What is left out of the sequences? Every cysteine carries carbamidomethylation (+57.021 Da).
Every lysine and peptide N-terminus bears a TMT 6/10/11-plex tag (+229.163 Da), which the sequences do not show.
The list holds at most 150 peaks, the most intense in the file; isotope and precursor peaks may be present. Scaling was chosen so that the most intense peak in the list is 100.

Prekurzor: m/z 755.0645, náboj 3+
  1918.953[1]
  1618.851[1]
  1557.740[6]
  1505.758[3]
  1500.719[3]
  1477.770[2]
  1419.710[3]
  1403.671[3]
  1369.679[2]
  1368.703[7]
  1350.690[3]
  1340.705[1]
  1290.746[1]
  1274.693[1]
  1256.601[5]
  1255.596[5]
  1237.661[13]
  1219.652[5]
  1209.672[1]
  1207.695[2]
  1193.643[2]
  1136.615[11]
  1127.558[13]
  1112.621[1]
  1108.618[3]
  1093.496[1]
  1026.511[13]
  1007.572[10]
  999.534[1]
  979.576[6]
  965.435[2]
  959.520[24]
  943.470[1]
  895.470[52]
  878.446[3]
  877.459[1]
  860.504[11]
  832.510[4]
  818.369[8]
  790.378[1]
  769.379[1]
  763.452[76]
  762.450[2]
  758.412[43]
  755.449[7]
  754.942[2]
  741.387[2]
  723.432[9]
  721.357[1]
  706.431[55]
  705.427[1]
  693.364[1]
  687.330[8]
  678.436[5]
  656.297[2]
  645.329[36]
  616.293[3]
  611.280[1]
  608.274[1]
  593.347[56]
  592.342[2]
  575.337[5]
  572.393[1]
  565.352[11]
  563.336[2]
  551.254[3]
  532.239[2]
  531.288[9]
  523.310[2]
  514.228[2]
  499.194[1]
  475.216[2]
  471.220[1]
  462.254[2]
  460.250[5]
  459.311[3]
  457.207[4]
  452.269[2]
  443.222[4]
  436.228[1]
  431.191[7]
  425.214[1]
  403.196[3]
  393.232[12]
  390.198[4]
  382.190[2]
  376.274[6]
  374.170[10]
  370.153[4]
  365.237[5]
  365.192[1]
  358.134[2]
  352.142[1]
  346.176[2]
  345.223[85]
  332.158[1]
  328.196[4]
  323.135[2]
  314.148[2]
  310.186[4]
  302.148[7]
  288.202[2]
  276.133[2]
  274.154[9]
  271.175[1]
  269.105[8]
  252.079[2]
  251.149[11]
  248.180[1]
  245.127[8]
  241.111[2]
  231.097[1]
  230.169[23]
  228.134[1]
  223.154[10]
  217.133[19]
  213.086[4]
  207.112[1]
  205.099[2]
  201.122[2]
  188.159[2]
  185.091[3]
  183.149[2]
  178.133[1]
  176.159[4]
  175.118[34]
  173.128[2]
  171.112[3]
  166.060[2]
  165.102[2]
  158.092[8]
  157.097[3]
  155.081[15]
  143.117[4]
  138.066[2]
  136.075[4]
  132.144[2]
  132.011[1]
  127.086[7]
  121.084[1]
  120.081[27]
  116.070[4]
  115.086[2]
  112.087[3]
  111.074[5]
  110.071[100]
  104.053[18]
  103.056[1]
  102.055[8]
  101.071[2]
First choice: YSLIGPFETMHLNADGIR
Confidence in the match: very high, 99%
PTMs: only the fixed ones; Mass error: +2.1 ppm; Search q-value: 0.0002; Protein's organism: Nematostella vectensis; Measured neutral mass: 2262.172 Da
Explained peaks:
- imm(E), 102.06
- imm(M), 104.05
- imm(H), 110.07
- imm(H) M+1, 111.07
- imm(R-NH3), 112.09
- imm(F), 120.08
- imm(F) M+1, 121.08
- internal GP-CO, 127.09
- imm(Y), 136.08
- internal IG-CO, 143.12
- internal GP, 155.08
- y1-NH3, 158.09
- internal IG, 171.11
- internal SL-CO, 173.13
- y1, 175.12
- internal SL, 201.12
- internal ET-H2O, 213.09
- internal PF-CO, 217.13
- internal HL-CO, 223.15
- internal LN, 228.13
- intact tag, 230.17
- internal ET, 231.10
- internal MH-CO, 241.11
- internal PF, 245.13
- internal HL, 251.15
- internal MH, 269.11
- y2-NH3, 271.18
- y2, 288.20
- internal GPF, 302.15
- y3-NH3, 328.20
- y3, 345.22
- internal TMH-H2O, 352.14
- internal NADG, 358.13
- internal HLN, 365.19
- a1, 365.24
- internal TMH, 370.15
- internal PFE, 374.17
- internal MHL, 382.19
- b1, 393.23
- internal GPFE, 431.19
- internal HLNA, 436.23
- y4-NH3, 443.22
- a2, 452.27
- y4, 460.25
- b2-H2O, 462.25
- internal PFET, 475.22
- internal ETMH, 499.19
- y5, 531.29
- a3, 565.35
- b3-H2O, 575.34
- b3, 593.35
- y6, 645.33
- a4, 678.44
- b4, 706.43
- y7-NH3, 741.39
- y7, 758.41
- b5, 763.45
- a6, 832.51
- b6, 860.50
- y8-H2O, 877.46
- y8-NH3, 878.45
- y8, 895.47
- a7, 979.58
- b7, 1007.57
- y9, 1026.51
- a8, 1108.62
- y10, 1127.56
- b8, 1136.62
- a9, 1209.67
- b9-H2O, 1219.65
- b9, 1237.66
- a10, 1340.71
- b10-H2O, 1350.69
- b10, 1368.70
- y12, 1403.67
- a11, 1477.77
- y13, 1500.72
- b11, 1505.76
- y14, 1557.74
- b12, 1618.85
- b15, 1918.95

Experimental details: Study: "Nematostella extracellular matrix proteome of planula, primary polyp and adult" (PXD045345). Organism of origin: Nematostella vectensis. Sample conditions: material: decellularized mesoglea (extracellular matrix). The protease here was trypsin. The spectra were recorded on Q Exactive.